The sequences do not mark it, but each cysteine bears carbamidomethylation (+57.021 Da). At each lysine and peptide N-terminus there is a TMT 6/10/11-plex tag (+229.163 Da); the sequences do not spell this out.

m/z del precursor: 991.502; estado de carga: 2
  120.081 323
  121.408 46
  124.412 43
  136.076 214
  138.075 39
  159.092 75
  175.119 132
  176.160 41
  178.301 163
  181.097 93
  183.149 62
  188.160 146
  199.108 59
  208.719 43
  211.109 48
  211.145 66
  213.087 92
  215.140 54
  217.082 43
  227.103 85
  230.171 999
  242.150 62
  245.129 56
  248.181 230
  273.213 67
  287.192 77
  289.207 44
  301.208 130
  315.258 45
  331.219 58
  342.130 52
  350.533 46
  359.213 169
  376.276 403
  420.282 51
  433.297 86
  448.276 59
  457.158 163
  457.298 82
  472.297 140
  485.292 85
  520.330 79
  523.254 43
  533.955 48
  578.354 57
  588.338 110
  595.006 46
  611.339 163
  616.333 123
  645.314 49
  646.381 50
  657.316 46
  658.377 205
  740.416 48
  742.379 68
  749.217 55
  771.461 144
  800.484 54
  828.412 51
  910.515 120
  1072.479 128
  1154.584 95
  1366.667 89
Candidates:
- GPTMPDEDFFSLIQR, 0.90
Formula: C86[13C]4H137N20[15N]O27S; Calculated mass: 1980.9818 Da; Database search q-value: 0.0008; Protein match: G-protein-signaling modulator 1 (Gpsm1, Q6IR34); Position in protein: 623-637; Species: Mus musculus; Residues whose order the peaks leave open: P2-T3, P5-D6, E7-D8, F9-Q14
Peaks accounted for: 120.081 -> F immonium, 175.119 -> y(1), 230.171 -> intact tag, 287.192 -> b(1), 457.298 -> a(3), 485.292 -> b(3), 588.338 -> a(4), 616.333 -> b(4), 828.412 -> b(6), 910.515 -> y(7), 1072.479 -> b(8), 1154.584 -> y(9), 1366.667 -> y(11)

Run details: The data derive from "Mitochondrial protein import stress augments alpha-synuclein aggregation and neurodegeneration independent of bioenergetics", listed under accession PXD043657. organism=Mus musculus. Sample details: material: spinal cord, Triton X-100 insoluble fraction; extract: 0.5% Triton X-100 insoluble fraction. The digest was prepared with trypsin. The instrument in this experiment was Orbitrap Fusion Lumos.